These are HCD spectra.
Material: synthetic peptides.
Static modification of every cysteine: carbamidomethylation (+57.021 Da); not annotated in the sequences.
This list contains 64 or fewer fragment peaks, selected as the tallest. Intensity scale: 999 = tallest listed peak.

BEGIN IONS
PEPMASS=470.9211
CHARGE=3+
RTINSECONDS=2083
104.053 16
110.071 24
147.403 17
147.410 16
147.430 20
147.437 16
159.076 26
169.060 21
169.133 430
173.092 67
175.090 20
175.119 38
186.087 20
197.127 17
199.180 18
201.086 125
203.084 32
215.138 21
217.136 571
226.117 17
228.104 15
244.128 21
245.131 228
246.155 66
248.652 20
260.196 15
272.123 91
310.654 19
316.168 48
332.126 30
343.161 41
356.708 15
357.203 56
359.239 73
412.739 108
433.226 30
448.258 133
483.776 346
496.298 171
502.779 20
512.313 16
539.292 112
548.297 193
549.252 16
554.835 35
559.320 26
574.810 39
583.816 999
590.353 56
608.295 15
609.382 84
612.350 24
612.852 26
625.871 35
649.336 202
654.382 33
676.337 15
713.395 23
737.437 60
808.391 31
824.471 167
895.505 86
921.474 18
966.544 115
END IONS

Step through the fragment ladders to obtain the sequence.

Neutral precursor mass: 1409.741 Da, from m/z 470.9211 at charge 3+.

y ladder, starting at 19.018 for water plus a proton, read from the C-terminus:
y1 175.119: +156.101 = R
y2 246.155: +71.036 = A
y3 359.239: +113.084 = L/I
y4 496.298: +137.059 = H
y5 609.382: +113.084 = L/I
y6 737.437: +128.055 = Q
y7 824.471: +87.034 = S
y8 895.505: +71.034 = A
y9 966.544: +71.039 = A
Interval from the last y ion to the full peptide (MH+): 444.20 = an unresolved gap

b ions, from the N-terminus, starting at a proton (1.007):
b2 245.131: +244.124 = a gap that could be F + P, or L/I + M
b3 316.168: +71.037 = A

The complement of y 966.544 lies 129.04 from b 316.168: E

So far the sequence reads [gap 244.124]AEAASQLHLAR, with masses in place of the unread parts. I and L are not distinguished.

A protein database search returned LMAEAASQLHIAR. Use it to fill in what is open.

LM accounts for the 244.124 gap (calc. 244.125).
Total: 1409.745 Da calculated, 1409.741 Da from the precursor.

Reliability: 0.99
Peak labels:
104.053: immonium M
110.071: immonium H
159.076: internal AS
173.092: internal AE-CO
175.090: internal MA-CO
175.119: y(1)
201.086: internal AE
203.084: internal MA
217.136: a(2)
245.131: b(2)
246.155: y(2)
248.652: y(4) 2+
272.123: internal AEA
316.168: b(3)
332.126: internal MAE
343.161: internal AEAA
359.239: y(3)
412.739: y(7) 2+
433.226: y(12) 3+
448.258: y(8) 2+
483.776: y(9) 2+
496.298: y(4)
539.292: y(10)-H2O 2+
548.297: y(10) 2+
574.810: y(11)-H2O 2+
583.816: y(11) 2+
609.382: y(5)
649.336: y(12) 2+
737.437: y(6)
824.471: y(7)
895.505: y(8)
966.544: y(9)